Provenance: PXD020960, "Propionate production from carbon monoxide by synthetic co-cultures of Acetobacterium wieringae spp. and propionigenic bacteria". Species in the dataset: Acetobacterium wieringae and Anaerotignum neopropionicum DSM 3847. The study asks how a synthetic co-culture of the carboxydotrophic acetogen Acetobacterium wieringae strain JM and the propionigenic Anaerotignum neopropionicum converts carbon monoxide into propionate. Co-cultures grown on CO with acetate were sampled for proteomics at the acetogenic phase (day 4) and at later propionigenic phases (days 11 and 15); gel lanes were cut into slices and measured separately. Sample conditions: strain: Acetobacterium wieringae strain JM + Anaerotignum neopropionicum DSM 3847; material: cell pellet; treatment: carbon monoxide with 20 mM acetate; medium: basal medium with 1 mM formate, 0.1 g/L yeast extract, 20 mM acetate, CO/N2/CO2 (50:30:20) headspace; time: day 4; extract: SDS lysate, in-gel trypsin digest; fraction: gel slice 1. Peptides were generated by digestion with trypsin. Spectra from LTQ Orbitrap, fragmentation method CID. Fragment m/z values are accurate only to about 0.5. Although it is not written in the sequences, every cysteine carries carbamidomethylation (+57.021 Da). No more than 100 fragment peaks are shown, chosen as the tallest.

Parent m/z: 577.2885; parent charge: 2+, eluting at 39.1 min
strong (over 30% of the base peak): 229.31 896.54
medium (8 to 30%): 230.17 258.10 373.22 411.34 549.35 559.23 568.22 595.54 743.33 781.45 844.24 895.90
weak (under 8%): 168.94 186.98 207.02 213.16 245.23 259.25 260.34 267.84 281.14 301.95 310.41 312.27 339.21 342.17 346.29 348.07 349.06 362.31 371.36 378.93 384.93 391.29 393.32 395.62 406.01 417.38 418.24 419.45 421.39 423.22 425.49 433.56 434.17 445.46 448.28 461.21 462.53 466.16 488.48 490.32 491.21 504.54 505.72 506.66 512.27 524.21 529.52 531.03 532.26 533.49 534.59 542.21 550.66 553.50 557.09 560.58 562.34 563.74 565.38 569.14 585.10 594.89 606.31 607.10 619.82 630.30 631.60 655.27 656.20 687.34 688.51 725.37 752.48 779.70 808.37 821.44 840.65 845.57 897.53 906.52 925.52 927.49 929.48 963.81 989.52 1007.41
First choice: AWDWALTYK, 0.99
Mods: none
Chemical formula: C57H76N12O14
Mass error: +1.8 ppm
Explained intensity: 44%
Bond coverage: 6 of 8
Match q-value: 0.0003
From protein: Valine--tRNA ligase (valS, A0ABY6HJ59)
Position in protein: 118-126
Taxon: Acetobacterium wieringae
Residues the ladder does not order: A1-W2, T7-Y8
Annotation: b2 258.10, b3 373.22, y6 2+ 391.29, y3 411.34, b4 559.23, p-H2O 2+ 568.22, y5 595.54, b5 630.30, b6-H2O 725.37, b6 743.33, y6 781.45, y7 896.54, y7 isotope 897.53, b8 1007.41